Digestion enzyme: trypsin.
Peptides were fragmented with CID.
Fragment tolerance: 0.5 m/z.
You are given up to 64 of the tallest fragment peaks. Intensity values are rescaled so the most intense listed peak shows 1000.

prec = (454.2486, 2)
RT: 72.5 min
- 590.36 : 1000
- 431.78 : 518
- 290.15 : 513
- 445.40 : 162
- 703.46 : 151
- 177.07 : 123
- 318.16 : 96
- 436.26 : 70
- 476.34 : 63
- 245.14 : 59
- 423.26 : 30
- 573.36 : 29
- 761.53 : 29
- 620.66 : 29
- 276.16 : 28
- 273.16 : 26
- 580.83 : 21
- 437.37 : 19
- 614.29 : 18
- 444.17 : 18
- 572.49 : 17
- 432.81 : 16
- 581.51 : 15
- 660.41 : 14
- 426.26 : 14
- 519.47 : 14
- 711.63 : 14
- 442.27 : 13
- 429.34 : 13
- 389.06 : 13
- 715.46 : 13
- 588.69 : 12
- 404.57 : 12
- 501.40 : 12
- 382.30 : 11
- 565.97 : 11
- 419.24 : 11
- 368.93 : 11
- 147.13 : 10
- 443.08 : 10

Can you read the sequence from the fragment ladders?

The precursor at m/z 454.2486 with charge 2+ has a neutral mass of 906.483 Da.

Stepping through the y ions from the C-terminus, beginning from water plus a proton (19.018):
y2 276.16: +257.14 = tentatively A + W, or C(+57.02) + P, or E + K/Q, or R + T, order unknown
y4 476.34: +200.18 = tentatively A + E, or L/I + S, or T + V, order unknown
y5 590.36: +114.02 = N
y6 703.46: +113.10 = L/I
Difference between MH+ and the last y ion: 204.03 = F with the terminal +57.02

b ions: N-terminus first, starting mass one proton (1.007):
b2 318.16: +317.15 = tentatively M + W, order unknown
b? 761.53: +443.37 = residues not identified by this step
From the final b ion to the whole peptide (MH+ minus water): 127.95 = K/Q

The complement of y 276.16 lies 129.19 from b 761.53: E

Putting the steps together: (cam)-FLN<200.18>E(K/Q). This is not a full sequence. Read L as L or I.

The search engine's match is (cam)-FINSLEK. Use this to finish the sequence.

SL weighs 200.116, for the gap of 200.18.
The whole peptide comes to 906.481 Da, against 906.483 measured.

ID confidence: 0.85
Peak identities: {"177.07": "a1", "276.16": "y2", "290.15": "a2", "318.16": "b2", "445.40": "precursor-18^2+", "476.34": "y4", "573.36": "y5-17", "590.36": "y5", "703.46": "y6", "761.53": "b6"}